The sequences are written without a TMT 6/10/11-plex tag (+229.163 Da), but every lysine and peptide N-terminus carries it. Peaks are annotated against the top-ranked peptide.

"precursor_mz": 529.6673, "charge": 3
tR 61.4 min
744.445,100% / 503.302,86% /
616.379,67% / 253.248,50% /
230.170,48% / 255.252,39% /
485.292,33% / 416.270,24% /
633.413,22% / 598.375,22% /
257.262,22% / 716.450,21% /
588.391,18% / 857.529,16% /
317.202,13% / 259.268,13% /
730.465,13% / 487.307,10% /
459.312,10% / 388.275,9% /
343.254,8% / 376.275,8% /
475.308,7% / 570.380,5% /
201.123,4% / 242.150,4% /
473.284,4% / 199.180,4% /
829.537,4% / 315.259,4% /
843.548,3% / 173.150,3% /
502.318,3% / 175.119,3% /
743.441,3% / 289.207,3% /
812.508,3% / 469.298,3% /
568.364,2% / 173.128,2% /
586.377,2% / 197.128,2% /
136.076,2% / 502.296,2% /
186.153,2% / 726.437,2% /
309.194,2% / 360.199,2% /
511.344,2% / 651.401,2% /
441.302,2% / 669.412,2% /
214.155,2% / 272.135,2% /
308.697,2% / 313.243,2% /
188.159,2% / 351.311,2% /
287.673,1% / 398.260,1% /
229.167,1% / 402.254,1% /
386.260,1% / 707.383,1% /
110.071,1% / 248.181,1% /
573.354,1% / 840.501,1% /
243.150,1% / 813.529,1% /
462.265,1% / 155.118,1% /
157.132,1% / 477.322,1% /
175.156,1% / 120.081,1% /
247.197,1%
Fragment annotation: 376.275 y1, 459.312 y2, 309.194 y4²⁺, 730.465 y5, 843.548 y6, 317.202 b1, 416.270 b2, 503.302 b3, 744.445 b5, 857.529 b6, 441.302 y2-H2O, 398.260 b2-H2O, 485.292 b3-H2O, 598.375 b4-H2O, 726.437 b5-H2O, 840.501 b6-NH3, 289.207 a1, 388.275 a2, 475.308 a3, 716.450 a5, 829.537 a6, 173.128 SL-CO internal, 201.123 SL internal, 214.155 LQ-CO internal, 242.150 LQ internal, 230.170 intact tag
Leading candidate: SVSLQLISAT(-18.01)K, moderate, 75%; or SVSLQLIS(-18.01)ATK, very low, 15%
Positional isomers that this scan does not fully resolve.

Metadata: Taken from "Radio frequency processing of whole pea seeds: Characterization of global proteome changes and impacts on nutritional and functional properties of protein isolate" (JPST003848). Biological source: Lathyrus oleraceus subsp. oleraceus. Sample conditions: material: seed protein isolate. Digestion was done with trypsin. Mass spectrometer: Q Exactive.